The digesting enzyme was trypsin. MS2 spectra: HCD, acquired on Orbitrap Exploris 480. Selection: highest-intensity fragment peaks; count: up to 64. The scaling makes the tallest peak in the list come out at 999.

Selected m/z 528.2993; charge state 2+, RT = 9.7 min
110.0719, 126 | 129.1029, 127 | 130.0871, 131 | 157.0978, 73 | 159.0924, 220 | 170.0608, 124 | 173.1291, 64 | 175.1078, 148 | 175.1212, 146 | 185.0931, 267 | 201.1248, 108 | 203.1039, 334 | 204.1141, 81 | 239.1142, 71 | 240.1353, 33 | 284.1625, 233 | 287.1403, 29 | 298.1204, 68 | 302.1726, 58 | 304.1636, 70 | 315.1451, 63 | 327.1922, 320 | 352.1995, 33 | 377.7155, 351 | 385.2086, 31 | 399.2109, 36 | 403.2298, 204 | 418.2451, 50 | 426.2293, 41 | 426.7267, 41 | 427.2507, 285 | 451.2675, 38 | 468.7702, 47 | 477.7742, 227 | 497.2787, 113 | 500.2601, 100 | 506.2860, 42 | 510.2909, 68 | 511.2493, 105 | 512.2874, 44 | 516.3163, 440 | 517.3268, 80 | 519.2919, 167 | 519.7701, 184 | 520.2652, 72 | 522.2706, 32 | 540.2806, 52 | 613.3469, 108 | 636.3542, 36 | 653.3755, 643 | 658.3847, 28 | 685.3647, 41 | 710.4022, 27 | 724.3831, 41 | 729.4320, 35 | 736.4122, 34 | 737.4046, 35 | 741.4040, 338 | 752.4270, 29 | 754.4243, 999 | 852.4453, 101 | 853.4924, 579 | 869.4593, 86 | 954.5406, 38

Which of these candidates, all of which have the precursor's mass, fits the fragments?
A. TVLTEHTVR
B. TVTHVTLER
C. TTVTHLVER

Answer: C

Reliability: very strong
Peak assignments:
754.4243,y6
653.3755,y5
853.4924,y7
516.3163,y4
377.7155,y6++
203.1039,b2
327.1922,y5++
427.2507,y7++
185.0931,b2-H2O
284.1625,b3-H2O
477.7742,y8++
403.2298,y3
519.2919,p-H2O++
175.1078,a2
175.1212,y1
110.0719,immonium H
201.1248,internal-TV
239.1142,internal-TH
304.1636,y2
173.1291,internal-TV-CO
302.1726,b3
540.2806,b5
418.2451,y7-H2O++
468.7702,y8-H2O++
512.2874,a5
954.5406,y8
451.2675,internal-VTHL
636.3542,y5-NH3
737.4046,y6-NH3
736.4122,y6-H2O
352.1995,internal-THL
522.2706,b5-H2O
385.2086,b4-H2O
752.4270,b7
Probably mixed in: WQQLTSHR/2 at m/z 528.27, with b2 315.1451, y3 399.2109, y4 500.2601, y5 613.3469, y6 741.4040, y7 869.4593